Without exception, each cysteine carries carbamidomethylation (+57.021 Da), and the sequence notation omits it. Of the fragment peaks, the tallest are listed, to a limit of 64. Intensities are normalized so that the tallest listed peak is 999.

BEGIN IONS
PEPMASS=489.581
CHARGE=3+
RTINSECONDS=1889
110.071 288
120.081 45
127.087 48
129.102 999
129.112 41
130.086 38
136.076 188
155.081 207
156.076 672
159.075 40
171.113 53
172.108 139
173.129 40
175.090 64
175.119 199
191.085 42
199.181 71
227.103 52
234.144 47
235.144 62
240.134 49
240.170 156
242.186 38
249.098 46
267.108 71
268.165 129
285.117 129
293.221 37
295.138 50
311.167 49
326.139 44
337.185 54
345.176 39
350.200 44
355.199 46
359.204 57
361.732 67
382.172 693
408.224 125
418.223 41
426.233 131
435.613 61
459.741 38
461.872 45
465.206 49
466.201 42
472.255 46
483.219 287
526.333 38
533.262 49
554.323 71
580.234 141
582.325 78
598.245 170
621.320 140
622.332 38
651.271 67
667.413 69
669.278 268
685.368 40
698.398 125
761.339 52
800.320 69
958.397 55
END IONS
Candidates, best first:
1. IKPGISAMADTPEH (confidence 0.98)
Molecular formula: C63H103N17O21S
Calculated monoisotopic mass: 1465.7235 Da
Backbone bonds with an ion: 9 of 13
Protein match: Ectonucleoside triphosphate diphosphohydrolase 7 (ENTPD7, Q9NQZ7)
Location: 130-143
Order not fixed by the main ion series: I1-K2, P3-I5, S6-A7
Interpreted peaks: 382.172: y(3), 156.076: y(1), 110.071: imm. H, 483.219: y(4), 669.278: y(6), 155.081: int(PG), 598.245: y(5), 580.234: y(5)-18, 426.233: int(PGISA), 285.117: y(2), 268.165: int(PGI), 267.108: y(2)-18, 667.413: b(7), 800.320: y(7), 651.271: y(6)-18, 958.397: y(9), 171.113: int(GI), 227.103: int(PE), 465.206: y(4)-18, 127.087: int(PG-28), 355.199: int(PGIS), 326.139: y(6)-18^2, 159.075: int(SA), 242.186: b(2)

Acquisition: Sample organism: Homo sapiens. How were the ions fragmented? By HCD.